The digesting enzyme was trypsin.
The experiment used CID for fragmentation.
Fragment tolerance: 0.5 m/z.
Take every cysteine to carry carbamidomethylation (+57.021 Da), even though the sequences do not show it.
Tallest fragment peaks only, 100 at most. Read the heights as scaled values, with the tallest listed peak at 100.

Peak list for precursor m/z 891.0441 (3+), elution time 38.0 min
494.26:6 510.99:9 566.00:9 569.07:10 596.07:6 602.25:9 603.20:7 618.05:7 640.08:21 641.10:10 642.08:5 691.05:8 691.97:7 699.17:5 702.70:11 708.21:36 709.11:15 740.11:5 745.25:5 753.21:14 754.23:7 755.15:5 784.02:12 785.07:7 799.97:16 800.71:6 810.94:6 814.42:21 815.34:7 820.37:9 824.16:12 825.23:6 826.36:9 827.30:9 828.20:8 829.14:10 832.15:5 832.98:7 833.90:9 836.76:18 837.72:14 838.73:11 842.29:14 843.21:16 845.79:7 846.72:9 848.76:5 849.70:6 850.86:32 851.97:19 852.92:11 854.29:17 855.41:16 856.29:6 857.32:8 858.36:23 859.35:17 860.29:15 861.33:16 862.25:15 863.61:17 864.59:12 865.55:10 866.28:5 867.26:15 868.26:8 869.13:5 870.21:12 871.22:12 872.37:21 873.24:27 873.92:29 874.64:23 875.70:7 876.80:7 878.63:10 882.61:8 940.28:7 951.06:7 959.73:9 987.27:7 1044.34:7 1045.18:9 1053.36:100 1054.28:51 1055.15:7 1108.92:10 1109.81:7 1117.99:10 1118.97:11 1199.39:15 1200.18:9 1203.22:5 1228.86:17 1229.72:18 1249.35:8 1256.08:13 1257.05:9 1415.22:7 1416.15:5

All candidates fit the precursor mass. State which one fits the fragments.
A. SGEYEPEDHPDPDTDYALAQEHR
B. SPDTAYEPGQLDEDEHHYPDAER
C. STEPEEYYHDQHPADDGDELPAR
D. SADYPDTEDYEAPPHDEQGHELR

A. Looking at matched b and y ions, we get 23 for A, 3 for B, 9 for C and 5 for D.

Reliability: very high, 99%
Explained peaks: 494.26 (y8++); 708.21 (y12++); 753.21 (y6); 754.23 (y6 isotope); 814.42 (y14++); 843.21 (b15++ or y21+++); 1044.34 (b9); 1053.36 (y18++); 1117.99 (y19++); 1199.39 (y20++); 1249.35 (b22++)